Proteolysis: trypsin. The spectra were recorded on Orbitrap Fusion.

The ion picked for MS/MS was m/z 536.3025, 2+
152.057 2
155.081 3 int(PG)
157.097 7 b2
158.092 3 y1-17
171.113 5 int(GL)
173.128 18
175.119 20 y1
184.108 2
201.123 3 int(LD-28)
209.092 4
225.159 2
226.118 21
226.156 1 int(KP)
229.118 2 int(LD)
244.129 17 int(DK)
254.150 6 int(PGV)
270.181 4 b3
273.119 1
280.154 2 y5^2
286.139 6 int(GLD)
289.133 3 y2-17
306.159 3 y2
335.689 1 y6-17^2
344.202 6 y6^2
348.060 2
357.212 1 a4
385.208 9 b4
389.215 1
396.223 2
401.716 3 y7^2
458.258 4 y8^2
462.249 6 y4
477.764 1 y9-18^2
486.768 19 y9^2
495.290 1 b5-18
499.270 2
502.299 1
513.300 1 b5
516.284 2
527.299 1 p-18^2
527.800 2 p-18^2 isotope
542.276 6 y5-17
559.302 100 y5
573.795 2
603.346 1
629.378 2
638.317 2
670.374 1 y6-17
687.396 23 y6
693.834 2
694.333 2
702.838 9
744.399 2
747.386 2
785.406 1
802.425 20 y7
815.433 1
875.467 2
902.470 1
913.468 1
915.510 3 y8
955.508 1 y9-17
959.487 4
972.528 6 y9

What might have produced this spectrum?
* VGLDKPGVMR | almost certain, 99%